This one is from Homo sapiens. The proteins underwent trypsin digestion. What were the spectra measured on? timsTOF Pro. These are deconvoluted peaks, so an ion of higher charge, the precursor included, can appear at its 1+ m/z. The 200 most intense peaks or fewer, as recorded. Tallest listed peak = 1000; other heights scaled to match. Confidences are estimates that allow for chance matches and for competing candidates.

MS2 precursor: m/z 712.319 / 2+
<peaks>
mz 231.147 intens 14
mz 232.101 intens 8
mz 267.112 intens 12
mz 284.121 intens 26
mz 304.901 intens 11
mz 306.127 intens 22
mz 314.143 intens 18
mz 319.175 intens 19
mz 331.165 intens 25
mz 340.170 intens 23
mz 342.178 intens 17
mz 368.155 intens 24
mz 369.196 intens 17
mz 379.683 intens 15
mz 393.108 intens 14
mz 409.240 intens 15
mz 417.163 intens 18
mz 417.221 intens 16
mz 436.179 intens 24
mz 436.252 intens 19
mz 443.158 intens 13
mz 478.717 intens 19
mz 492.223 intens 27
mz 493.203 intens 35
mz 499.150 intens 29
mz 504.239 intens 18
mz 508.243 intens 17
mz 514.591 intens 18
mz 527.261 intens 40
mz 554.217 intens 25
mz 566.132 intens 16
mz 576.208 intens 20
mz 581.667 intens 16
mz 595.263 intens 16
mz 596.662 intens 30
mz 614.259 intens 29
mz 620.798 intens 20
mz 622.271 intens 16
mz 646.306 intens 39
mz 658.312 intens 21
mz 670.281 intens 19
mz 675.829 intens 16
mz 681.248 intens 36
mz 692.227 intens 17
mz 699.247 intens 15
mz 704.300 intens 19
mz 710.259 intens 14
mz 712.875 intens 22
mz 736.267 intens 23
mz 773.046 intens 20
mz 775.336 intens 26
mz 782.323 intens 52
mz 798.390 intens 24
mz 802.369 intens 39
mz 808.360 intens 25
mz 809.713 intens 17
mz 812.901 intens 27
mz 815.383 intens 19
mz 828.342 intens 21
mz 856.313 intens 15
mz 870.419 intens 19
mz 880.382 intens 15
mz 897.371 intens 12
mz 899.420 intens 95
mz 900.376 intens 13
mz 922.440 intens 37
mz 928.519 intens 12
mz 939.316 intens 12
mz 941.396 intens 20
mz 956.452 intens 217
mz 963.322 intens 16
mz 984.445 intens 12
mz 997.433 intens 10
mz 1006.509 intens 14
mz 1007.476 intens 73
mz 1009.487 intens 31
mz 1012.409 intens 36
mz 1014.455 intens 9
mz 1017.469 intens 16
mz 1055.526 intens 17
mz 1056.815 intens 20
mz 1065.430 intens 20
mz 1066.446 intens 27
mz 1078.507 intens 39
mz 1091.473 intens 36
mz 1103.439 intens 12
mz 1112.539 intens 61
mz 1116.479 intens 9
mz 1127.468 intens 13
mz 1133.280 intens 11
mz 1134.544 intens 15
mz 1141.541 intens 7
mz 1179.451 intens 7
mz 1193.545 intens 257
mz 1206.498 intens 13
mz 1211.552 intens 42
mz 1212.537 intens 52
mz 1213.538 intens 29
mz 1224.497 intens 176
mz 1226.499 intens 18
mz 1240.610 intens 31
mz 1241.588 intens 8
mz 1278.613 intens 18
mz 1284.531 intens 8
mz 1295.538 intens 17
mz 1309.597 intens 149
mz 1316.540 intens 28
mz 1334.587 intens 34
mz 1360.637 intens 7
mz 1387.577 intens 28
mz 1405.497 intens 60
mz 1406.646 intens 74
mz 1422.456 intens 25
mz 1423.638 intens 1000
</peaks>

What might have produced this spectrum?
KAPDAGGC(cam)LHADPD (confidence 99%)

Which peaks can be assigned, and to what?
y4 at 417.163 | b10(2+) at 504.239 | y5 at 554.217 | b9 at 870.419 | y9 at 941.396 | b10 at 1007.476 | y10 at 1012.409 | b11 at 1078.507 | y11 at 1127.468 | b12 at 1193.545 | y12-H2O at 1206.498 | y12 at 1224.497 | y13 at 1295.538 | p at 1423.638

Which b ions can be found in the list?
b9, b10, b11 and b12.